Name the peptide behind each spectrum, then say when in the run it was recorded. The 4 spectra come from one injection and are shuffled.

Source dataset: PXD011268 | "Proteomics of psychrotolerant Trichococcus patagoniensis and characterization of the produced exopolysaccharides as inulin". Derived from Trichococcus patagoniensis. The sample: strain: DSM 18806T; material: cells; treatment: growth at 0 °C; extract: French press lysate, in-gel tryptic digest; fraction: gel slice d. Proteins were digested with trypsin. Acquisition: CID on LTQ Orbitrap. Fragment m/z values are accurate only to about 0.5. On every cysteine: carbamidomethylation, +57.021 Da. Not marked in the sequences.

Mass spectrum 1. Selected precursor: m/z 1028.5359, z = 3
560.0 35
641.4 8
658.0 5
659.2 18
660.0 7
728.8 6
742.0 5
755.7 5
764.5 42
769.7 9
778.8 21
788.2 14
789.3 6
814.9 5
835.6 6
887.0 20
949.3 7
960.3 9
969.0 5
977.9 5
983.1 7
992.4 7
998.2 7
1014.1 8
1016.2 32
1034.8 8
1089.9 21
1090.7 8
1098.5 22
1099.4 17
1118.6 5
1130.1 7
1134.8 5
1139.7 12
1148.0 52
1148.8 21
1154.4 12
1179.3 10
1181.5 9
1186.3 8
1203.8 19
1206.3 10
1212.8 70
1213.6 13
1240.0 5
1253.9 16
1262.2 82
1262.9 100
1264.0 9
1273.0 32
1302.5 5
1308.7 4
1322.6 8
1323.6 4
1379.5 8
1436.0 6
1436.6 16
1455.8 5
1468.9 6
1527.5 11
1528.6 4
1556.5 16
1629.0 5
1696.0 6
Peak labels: 560.0 = y5 | 659.2 = y6 | 788.2 = y7 | 887.0 = y8 | 1016.2 = y9 | 1186.3 = y11 | 1527.5 = y14 | 764.5 = y14²⁺ | 814.9 = y15²⁺ | 1273.0 = y23²⁺ | 1322.6 = y24²⁺ | 1379.5 = y25²⁺ | 1436.6 = y26²⁺ | 983.1 = b9 | 1179.3 = b11 | 1556.5 = b14 | 778.8 = b14²⁺ | 949.3 = b17²⁺ | 977.9 = b18²⁺ | 1034.8 = b19²⁺ | 1098.5 = b20²⁺ | 1212.8 = b22²⁺ | 1262.9 = b23²⁺ | 1468.9 = b27²⁺ | 998.2 = y9-H2O | 1089.9 = b20-H2O²⁺ | 1203.8 = b22-H2O²⁺ | 769.7 = b14-H2O²⁺ or y21-H2O³⁺ | 1139.7 = b21-H2O²⁺ or b21-NH3²⁺ | 1154.4 = y21-NH3²⁺ or y21-H2O²⁺ | 1253.9 = b23-NH3²⁺ or b23-H2O²⁺ | 789.3 = y7 iso1 | 1528.6 = y14 iso1
Likeliest peptide: LVLNVGYSHPVEFTPEDGIEVEVPTNTK [99%]
RT: 41.5 min

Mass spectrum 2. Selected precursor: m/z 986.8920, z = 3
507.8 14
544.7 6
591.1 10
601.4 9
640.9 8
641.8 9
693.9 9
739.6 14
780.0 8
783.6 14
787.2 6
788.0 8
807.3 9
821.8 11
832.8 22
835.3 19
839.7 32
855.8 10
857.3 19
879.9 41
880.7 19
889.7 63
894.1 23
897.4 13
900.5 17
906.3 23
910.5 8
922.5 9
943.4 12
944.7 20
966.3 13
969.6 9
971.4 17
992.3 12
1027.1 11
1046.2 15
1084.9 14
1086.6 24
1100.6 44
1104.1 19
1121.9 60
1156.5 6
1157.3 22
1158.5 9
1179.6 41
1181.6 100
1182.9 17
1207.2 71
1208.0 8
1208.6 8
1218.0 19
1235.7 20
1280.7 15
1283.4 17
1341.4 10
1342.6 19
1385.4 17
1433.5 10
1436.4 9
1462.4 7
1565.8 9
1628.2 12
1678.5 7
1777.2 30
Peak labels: 601.4 = y5 | 787.2 = y7 | 900.5 = y8 | 971.4 = y9 | 1181.6 = y11 | 1280.7 = y12 | 640.9 = y12²⁺ | 1027.1 = y19²⁺ | 1100.6 = y20²⁺ | 1157.3 = y21²⁺ | 906.3 = b9 | 1565.8 = b15 | 783.6 = b15²⁺ | 1678.5 = b16 | 839.7 = b16²⁺ | 889.7 = b17²⁺ | 1086.6 = b21²⁺ | 1121.9 = b22²⁺ | 1179.6 = b23²⁺ | 1342.6 = b26²⁺ | 969.6 = y18-H2O²⁺
Likeliest peptide: TTDGGITIM(+15.99)PNHTPIIVPLAIADLIVTR [99%]
RT: 57.1 min

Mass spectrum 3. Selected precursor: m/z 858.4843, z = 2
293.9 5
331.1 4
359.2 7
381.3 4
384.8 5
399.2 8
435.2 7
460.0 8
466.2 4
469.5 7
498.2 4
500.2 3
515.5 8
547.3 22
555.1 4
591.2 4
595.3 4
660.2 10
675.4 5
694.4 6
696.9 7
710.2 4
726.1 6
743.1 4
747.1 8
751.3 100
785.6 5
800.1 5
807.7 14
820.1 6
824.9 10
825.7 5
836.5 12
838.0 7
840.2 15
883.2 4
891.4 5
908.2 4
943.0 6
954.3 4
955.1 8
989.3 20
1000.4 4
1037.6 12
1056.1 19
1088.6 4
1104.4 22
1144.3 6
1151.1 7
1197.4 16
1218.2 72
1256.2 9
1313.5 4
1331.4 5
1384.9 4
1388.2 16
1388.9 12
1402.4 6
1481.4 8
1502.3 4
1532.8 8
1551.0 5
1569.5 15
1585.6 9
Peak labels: 331.1 = y3 | 460.0 = y4 | 547.3 = y5 | 660.2 = y6 | 989.3 = y9 | 1104.4 = y10 | 1218.2 = y11 | 1331.4 = y12 | 751.3 = y14²⁺ | 807.7 = y15²⁺ | 384.8 = b4 | 498.2 = b5 | 1056.1 = b10 | 1256.2 = b12 | 1569.5 = b15 | 1313.5 = y12-H2O | 595.3 = b6-NH3 | 710.2 = b7-NH3 | 1481.4 = b14-NH3
Likeliest peptide: TLLGLNDESLISELAK [99%]
RT: 49.3 min

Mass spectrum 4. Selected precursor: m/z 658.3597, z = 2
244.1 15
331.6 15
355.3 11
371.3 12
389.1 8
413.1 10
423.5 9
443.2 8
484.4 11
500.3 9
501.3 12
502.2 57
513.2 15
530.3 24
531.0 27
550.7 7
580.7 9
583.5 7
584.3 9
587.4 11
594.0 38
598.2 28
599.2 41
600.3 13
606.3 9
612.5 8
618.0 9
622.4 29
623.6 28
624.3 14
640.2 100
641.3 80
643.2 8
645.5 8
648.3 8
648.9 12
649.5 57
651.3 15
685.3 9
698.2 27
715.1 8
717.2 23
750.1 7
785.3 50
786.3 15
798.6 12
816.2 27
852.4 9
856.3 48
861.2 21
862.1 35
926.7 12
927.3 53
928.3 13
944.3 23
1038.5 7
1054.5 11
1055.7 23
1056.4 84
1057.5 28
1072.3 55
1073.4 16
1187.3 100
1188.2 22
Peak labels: 244.1 = y2 | 599.2 = y5 | 698.2 = y6 | 785.3 = y7 | 856.3 = y8 | 927.3 = y9 | 1056.4 = y10 | 1187.3 = y11 | 594.0 = y11²⁺ | 389.1 = b3 | 531.0 = b5 | 618.0 = b6 | 717.2 = b7 | 816.2 = b8 | 944.3 = b9 | 1072.3 = b10 | 1038.5 = y10-H2O | 443.2 = b4-NH3 | 513.2 = b5-H2O | 649.5 = prec-H2O²⁺ | 600.3 = y5 iso1 | 786.3 = y7 iso1 | 928.3 = y9 iso1 | 1057.5 = y10 iso1 | 1073.4 = b10 iso1 | 1188.2 = y11 iso1
Likeliest peptide: KMEAASVVQQPK [99%]
RT: 14.4 min